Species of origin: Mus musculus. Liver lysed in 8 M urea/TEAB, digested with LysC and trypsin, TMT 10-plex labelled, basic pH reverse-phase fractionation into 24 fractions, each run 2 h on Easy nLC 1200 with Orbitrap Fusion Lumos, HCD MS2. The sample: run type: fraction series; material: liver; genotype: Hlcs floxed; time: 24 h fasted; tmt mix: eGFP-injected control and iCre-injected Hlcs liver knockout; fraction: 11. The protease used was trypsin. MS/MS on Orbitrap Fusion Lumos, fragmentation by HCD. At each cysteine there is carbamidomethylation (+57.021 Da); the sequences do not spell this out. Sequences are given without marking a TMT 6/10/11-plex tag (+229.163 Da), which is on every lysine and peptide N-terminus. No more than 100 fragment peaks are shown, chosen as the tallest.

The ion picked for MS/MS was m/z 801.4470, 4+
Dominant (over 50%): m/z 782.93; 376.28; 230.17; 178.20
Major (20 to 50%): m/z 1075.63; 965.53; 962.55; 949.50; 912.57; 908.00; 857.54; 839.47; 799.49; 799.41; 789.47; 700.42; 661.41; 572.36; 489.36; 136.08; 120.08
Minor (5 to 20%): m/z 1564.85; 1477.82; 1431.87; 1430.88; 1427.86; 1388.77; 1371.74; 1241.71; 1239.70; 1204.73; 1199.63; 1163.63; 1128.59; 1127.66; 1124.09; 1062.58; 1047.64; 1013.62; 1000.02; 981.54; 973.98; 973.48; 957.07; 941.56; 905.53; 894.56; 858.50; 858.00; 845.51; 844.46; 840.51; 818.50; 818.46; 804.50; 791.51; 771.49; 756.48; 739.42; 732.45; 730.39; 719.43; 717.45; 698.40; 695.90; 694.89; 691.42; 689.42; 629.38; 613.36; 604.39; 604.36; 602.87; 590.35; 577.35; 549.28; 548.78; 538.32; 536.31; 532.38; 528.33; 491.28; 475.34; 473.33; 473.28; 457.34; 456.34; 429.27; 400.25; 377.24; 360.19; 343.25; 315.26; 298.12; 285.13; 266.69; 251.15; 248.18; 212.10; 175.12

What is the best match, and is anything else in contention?
GLQTAVLTNNFHLSSGESFLPLDRK
Confidence: 0.98
Close rivals: nothing close

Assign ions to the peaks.
376.28 y1 +K; 532.38 y2 +R; 266.69 y2²⁺; 857.54 y5 +PLD; 429.27 y5²⁺; 1204.73 y8 +SFL; 602.87 y8²⁺; 695.90 y10²⁺ +GE; 1477.82 y11 +S; 739.42 y11²⁺; 1564.85 y12 +S; 782.93 y12²⁺; 839.47 y13²⁺ +L; 908.00 y14²⁺ +H; 981.54 y15²⁺ +F; 528.33 b3 +GLQ; 629.38 b4 +T; 700.42 b5 +A; 799.49 b6 +V; 912.57 b7 +L; 1013.62 b8 +T; 1127.66 b9 +N; 1241.71 b10 +N; 1388.77 b11 +F; 1000.02 b17²⁺; 840.51 y5-NH3; 894.56 b7-H2O; 1371.74 b11-NH3; 771.49 a6; 120.08 imm(F); 230.17 whole tag

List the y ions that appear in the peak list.
y1, y2, y5, y8, y10, y11, y12, y13, y14 and y15.

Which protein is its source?
Acyl-CoA dehydrogenase family member 10 (Acad10, Q8K370), residues 149 to 173.

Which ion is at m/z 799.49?
The peak at m/z 799.49 comes from b6, that is, the first 6 residues (GLQTAV), charge 1+.